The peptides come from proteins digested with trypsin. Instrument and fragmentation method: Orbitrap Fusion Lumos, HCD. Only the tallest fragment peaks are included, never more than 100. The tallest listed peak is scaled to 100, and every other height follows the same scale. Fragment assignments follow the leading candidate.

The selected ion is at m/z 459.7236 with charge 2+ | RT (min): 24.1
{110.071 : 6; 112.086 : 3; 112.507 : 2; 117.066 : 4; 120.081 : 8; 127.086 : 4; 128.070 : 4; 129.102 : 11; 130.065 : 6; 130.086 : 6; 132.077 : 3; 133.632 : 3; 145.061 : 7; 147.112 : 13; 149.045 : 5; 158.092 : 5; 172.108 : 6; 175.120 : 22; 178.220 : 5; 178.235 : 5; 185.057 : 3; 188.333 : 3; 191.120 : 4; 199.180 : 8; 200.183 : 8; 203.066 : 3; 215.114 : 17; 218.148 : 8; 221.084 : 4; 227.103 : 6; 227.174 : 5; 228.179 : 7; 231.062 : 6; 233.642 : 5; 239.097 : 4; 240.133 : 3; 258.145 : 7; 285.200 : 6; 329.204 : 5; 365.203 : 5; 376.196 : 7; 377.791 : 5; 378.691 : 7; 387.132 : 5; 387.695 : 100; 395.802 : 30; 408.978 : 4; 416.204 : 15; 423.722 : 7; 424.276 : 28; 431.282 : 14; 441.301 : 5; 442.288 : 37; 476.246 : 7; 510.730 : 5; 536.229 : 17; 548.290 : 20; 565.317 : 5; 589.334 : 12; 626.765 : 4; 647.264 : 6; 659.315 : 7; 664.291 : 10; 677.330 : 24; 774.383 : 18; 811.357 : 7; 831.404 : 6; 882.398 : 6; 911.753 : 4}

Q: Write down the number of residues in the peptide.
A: Its length is 9 residues.

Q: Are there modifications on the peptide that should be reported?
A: Affirmative: carbamidomethylation on C5.

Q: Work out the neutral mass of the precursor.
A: With 1.00728 as the proton mass, (m/z − 1.00728) × 2 = 917.433 Da.

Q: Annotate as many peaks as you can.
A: 117.066 a2, 129.102 y1-H2O, 130.086 y1-NH3, 145.061 b2, 147.112 y1, 218.148 y2, 378.691 y7-H2O++, 387.132 int PEC(cam), 387.695 y7++, 416.204 y8++, 548.290 y5, 659.315 y6-H2O, 677.330 y6, 774.383 y7, 831.404 y8

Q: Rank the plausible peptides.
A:
1. SGPEC(cam)GLAK (99%)

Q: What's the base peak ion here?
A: m/z 387.695 is due to y7++, that is, the last 7 residues (PECGLAK), charge 2+.

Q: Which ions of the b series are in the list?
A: b2.

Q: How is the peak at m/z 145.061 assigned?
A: The signal at m/z 145.061 is annotated b2: the first 2 residues (SG), charge 1+.

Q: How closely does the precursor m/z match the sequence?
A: Calculated m/z 459.7211 implies an error of +5.4 ppm.